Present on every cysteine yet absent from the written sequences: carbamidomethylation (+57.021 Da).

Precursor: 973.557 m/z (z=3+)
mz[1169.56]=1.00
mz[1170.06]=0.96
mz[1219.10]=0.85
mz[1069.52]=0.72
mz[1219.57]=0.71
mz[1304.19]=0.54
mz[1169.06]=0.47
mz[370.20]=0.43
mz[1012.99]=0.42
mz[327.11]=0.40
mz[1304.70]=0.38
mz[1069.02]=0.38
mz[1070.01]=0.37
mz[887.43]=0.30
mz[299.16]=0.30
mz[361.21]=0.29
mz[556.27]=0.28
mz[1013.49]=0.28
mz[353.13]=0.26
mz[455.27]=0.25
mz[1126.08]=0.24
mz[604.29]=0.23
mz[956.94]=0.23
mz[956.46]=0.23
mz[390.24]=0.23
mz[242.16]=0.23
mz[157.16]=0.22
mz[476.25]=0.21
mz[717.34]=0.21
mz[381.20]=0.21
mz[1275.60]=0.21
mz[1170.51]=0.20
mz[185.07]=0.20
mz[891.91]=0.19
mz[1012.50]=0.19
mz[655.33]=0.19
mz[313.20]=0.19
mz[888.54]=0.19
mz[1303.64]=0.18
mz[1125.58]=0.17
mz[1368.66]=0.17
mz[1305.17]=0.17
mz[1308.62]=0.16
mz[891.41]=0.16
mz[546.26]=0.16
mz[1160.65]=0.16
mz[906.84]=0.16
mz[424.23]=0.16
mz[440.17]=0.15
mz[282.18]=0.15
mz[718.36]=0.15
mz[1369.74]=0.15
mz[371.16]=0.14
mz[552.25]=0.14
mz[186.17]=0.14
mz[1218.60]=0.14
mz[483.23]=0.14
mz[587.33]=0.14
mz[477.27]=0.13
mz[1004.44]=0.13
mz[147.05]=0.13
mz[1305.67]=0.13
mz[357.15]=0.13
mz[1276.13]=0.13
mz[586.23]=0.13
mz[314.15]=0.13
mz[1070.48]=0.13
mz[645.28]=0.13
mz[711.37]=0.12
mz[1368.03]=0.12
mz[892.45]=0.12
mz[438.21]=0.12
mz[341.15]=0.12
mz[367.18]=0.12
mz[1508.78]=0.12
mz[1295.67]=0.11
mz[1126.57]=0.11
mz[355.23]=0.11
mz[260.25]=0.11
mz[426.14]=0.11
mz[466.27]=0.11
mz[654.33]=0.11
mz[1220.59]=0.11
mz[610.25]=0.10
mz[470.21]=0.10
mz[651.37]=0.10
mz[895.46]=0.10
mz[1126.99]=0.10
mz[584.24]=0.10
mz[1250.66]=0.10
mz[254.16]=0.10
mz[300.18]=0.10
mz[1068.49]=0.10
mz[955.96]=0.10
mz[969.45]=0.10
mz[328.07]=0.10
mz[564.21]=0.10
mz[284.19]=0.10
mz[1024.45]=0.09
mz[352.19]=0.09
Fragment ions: 147.05 y(1), 157.16 a(2) or b(3)++, 185.07 b(2), 242.16 y(2)-H2O or b(5)++, 260.25 y(2), 313.20 b(3), 352.19 b(4)-H2O, 353.13 b(4)-NH3, 361.21 y(3), 370.20 b(4), 371.16 b(4) isotope, 466.27 b(5)-NH3, 476.25 y(4), 483.23 b(5), 604.29 y(5), 651.37 b(7)-H2O, 717.34 y(6), 887.43 y(8), 888.54 y(8) isotope, 891.41 y(16)++, 895.46 b(9), 955.96 y(17)++, 1012.99 y(18)++, 1069.52 y(19)++, 1125.58 y(20)++ or y(11)-NH3, 1169.56 y(21)++, 1219.10 y(22)++, 1304.19 y(24)++, 1368.03 y(25)++, 1368.66 y(13), 1369.74 y(13) isotope
First choice: ALQGLVSLLLEQERPEAAIGLLQDTLK
Posterior probability: 0.99
Runners-up: none close
Theoretical neutral mass: 2917.6488 Da
Explained intensity: 39%
Cleavages seen: 17 of 26
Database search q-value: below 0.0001
Source protein: Tetratricopeptide TPR_2 (Tery_2395, Q112G1)
Protein positions: 160-186
Measured neutral mass: 2917.649 Da
Stretches of unproven order: A1-L2, S7-L8, Q12-R14, P15-I19, G20-L21

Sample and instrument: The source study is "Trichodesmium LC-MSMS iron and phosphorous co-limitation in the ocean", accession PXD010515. The sample originates from Trichodesmium erythraeum IMS101. Conditions of this sample: strain: IMS101. Digestion of the proteins employed trypsin. MS/MS acquired on Orbitrap Fusion. Low-resolution MS/MS; allow 0.5 m/z on fragment masses.